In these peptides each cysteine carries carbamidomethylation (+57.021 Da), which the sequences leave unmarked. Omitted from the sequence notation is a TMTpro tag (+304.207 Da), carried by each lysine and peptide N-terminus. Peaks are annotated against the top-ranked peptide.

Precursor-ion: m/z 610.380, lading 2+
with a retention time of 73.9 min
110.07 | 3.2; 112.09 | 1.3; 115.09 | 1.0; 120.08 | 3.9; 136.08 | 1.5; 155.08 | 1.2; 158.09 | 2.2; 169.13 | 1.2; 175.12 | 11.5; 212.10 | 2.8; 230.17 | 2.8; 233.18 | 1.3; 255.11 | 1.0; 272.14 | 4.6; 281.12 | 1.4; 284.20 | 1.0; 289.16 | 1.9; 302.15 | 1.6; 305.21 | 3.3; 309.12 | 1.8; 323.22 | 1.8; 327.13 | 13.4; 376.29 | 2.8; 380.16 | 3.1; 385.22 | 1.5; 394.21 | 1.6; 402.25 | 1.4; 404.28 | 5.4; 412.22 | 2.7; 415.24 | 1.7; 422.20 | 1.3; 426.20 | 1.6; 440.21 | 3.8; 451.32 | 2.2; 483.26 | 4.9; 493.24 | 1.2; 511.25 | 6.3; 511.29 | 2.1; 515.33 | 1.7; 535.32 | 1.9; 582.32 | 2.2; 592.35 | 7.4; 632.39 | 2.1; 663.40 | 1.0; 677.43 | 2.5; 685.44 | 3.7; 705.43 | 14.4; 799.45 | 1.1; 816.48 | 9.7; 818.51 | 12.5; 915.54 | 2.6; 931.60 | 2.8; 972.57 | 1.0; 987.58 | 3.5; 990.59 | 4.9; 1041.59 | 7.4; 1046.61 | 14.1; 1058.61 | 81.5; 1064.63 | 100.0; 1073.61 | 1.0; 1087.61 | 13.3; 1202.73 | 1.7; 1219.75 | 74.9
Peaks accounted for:
m/z 175.12: y_1 +R
m/z 289.16: y_2 +N
m/z 402.25: y_3 +I
m/z 515.33: y_4 +L
m/z 685.44: y_6 +GI
m/z 816.48: y_7 +M
m/z 404.28: b_1 +V
m/z 535.32: b_2 +M
m/z 592.35: b_3 +G
m/z 705.43: b_4 +I
m/z 818.51: b_5 +L
m/z 931.60: b_6 +I
m/z 158.09: y_1-NH3
m/z 272.14: y_2-NH3
m/z 385.22: y_3-NH3
m/z 799.45: y_7-NH3
m/z 376.29: a_1
m/z 677.43: a_4
m/z 1219.75: p
m/z 112.09: immonium R-NH3
m/z 305.21: tag ion
Match: VMGILINR
Reliability: confident
Modified residues: only the fixed ones
Elemental formula: C48[13C]7H99N13[15N]2O13S
Share of listed intensity explained: 35%
Source protein: Protein phosphatase 6, regulatory subunit 1 (Ppp6r1, A0ABK0LTU6)
Position in protein: 154-161
Organism: Rattus norvegicus
Precursor neutral mass: 1218.745 Da

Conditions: Origin (species): Rattus norvegicus. Sample details: material: hippocampus; time: young adult (8 weeks old at start); tmt mix: ethanol gavage and water gavage rats; fraction: 23. Enzymatic digestion was performed using trypsin. MS used: Q Exactive HF.